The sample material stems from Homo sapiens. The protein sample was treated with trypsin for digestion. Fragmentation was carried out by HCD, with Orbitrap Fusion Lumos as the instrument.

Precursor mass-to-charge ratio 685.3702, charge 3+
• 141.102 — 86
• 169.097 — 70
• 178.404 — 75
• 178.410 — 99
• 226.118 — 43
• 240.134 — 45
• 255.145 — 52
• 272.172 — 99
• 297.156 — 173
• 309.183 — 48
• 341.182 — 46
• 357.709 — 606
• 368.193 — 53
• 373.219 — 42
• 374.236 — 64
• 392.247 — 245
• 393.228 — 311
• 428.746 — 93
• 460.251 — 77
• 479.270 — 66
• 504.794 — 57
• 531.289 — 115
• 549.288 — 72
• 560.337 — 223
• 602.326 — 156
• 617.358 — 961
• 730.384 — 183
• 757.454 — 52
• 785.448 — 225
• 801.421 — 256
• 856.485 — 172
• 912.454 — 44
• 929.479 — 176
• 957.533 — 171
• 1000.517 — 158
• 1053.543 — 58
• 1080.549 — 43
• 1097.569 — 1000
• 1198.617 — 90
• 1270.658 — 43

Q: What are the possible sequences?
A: {"[+304.2071]-SPAGPAATPAQAQAASTPR": "99%"}

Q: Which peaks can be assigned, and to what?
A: 272.172 y2, 373.219 y3, 460.251 y4, 531.289 y5, 602.326 y6, 730.384 y7, 801.421 y8, 929.479 y9, 1000.517 y10, 1097.569 y11, 549.288 y11^2+, 1198.617 y12, 392.247 b1, 560.337 b3, 617.358 b4, 785.448 b6, 856.485 b7, 957.533 b8, 255.145 y2-17, 912.454 y9-17, 1080.549 y11-17, 757.454 a6, 141.102 PA-28 internal, 169.097 PA internal, 226.118 PAG internal, 240.134 PAA internal, 297.156 PAQ internal, 341.182 PAAT internal, 368.193 PAQA internal

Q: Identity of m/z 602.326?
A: The ion y6 gives the peak at m/z 602.326; it corresponds to the last 6 residues (AASTPR), charge 1+.